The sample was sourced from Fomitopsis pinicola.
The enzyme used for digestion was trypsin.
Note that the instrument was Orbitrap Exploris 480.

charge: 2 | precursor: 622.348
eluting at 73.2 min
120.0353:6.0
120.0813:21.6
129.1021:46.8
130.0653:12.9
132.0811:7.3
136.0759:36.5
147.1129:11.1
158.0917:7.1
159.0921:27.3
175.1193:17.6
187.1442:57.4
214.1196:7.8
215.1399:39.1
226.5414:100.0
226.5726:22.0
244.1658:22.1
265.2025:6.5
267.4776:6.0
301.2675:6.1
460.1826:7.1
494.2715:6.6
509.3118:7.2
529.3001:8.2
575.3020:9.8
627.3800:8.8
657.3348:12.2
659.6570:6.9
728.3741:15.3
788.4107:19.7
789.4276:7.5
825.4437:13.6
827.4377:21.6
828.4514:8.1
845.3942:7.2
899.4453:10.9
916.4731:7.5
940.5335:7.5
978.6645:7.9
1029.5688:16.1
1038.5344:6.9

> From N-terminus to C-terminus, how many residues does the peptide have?
Residues: 11.

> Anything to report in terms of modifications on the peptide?
No, none.

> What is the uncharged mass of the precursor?
The expression (m/z − 1.00728) × 2 evaluates to 1242.681 Da.

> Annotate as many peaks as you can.
129.1021: y1-H2O, 147.1129: y1, 187.1442: a2, 215.1399: b2, 575.3020: y5, 657.3348: y6-NH3, 788.4107: y7, 899.4453: y8-NH3, 916.4731: y8, 1029.5688: y9

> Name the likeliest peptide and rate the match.
TLLQNVLDEAK - 99%
Apparently also in the isolation window: KLDATPAQVLVAYGVYR/3 at m/z 622.02, with 175.1193: y1, 494.2715: y4, 529.3001: b5, 728.3741: y6, 825.4437: b8, 827.4377: y7